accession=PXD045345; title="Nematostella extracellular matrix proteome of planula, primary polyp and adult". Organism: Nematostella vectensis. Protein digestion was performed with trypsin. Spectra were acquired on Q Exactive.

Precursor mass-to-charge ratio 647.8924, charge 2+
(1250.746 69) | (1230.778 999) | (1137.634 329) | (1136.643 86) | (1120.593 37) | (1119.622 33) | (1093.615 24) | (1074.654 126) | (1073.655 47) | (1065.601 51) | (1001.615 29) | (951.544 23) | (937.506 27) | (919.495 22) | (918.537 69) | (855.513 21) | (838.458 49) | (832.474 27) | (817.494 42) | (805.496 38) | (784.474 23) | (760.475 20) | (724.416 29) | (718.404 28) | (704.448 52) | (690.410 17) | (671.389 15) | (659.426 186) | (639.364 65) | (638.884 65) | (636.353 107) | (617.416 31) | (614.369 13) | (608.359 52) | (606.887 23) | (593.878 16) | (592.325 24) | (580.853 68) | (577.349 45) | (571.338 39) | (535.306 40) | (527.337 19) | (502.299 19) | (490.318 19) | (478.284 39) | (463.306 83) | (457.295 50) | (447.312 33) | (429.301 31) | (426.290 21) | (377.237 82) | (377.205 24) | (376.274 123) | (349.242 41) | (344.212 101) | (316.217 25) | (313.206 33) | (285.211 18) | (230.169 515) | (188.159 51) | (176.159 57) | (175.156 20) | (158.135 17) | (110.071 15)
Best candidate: [TMT6plex]-FTGTPVSK[TMT6plex] (0.99)
Modified residues: a TMT 6/10/11-plex tag on the N-terminus and a TMT 6/10/11-plex tag on K8
Calculated monoisotopic mass: 1293.7698 Da
Intensity explained: 33%
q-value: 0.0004
Taxon: Nematostella vectensis
Annotation: 230.17 -> tag ion, 349.24 -> a1, 376.27 -> y1, 377.24 -> b1, 463.31 -> y2, 478.28 -> b2, 535.31 -> b3, 608.36 -> a4, 636.35 -> b4, 638.88 -> precursor-18^2, 659.43 -> y4, 760.48 -> y5, 817.49 -> y6, 832.47 -> b6, 918.54 -> y7